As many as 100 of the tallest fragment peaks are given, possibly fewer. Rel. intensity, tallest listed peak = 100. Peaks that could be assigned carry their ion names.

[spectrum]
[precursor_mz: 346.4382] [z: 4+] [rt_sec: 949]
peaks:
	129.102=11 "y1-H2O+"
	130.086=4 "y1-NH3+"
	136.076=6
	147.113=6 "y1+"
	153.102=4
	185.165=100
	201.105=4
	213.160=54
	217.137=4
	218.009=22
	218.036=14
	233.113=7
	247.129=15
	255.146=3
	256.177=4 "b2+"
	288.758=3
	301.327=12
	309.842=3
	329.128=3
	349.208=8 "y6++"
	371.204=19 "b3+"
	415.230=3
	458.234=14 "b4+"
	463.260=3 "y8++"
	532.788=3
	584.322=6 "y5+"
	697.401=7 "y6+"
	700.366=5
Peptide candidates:
  RVDSPMLSRHGK | near certain, 99%
Mods: none
Chemical formula: C57H99N21O17S
Error: -0.8 ppm
Matched intensity: 24%
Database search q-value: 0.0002
Protein: Serine/threonine-protein kinase BRSK1 (Brsk1, Q5RJI5)
Protein positions: 381-392
Precursor neutral mass: 1381.724 Da

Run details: Organism: Mus musculus. The digestion used trypsin. Fragmentation by HCD; spectra measured on Q Exactive HF.